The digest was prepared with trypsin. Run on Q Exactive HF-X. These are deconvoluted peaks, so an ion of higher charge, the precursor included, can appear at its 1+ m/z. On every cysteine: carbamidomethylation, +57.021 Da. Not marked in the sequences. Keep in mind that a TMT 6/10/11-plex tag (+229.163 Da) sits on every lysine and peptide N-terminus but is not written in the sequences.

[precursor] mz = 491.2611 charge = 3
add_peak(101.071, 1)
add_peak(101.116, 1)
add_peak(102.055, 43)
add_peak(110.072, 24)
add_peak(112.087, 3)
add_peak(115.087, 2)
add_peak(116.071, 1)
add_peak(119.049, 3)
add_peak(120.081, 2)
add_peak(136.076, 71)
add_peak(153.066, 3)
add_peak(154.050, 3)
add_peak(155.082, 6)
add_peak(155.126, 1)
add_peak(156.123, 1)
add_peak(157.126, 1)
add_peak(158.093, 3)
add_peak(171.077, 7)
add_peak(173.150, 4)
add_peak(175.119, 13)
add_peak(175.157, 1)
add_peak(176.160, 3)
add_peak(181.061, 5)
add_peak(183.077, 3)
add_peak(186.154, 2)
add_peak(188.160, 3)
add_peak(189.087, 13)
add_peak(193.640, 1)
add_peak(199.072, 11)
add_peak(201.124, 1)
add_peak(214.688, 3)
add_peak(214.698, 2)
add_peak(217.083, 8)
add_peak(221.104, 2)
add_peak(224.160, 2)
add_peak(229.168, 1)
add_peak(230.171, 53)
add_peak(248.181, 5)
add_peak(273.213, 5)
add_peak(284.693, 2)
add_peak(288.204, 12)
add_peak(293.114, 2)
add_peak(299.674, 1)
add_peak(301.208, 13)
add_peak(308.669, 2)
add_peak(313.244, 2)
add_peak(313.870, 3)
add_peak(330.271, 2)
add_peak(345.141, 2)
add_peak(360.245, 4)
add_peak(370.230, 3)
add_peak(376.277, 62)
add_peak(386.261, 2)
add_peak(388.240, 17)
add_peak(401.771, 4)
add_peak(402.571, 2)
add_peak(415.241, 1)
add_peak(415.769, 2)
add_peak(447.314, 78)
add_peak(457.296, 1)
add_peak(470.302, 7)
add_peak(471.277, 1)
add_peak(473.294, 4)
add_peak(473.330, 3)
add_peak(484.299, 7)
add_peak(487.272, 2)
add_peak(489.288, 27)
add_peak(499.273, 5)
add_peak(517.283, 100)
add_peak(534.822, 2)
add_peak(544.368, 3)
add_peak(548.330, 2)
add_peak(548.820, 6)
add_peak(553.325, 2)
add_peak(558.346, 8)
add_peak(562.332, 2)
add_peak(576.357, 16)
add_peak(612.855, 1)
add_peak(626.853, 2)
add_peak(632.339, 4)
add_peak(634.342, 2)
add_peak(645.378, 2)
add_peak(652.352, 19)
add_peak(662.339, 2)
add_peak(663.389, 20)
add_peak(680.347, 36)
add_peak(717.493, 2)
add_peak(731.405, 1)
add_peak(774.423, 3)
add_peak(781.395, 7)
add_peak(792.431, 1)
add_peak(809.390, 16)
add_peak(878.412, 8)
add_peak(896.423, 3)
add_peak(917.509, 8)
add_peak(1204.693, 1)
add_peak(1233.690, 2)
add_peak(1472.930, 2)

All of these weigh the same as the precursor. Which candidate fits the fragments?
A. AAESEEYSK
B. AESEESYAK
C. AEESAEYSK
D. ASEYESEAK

D. Compare the matched b and y ions: 2 for A, 5 for B, 2 for C and 12 for D.

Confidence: secure, 99%
Peak annotations:
376.277,y1
447.314,y2
224.160,y2²⁺
576.357,y3
663.389,y4
792.431,y5
301.208,b1
388.240,b2
517.283,b3
680.347,b4
809.390,b5
896.423,b6
558.346,y3-H2O
645.378,y4-H2O
774.423,y5-H2O
370.230,b2-H2O
499.273,b3-H2O
662.339,b4-H2O
878.412,b6-H2O
273.213,a1
360.245,a2
489.288,a3
652.352,a4
781.395,a5
189.087,internal SE-CO
199.072,internal SE-H2O
217.083,internal SE
293.114,internal EY
102.055,immonium E
136.076,immonium Y
230.171,intact tag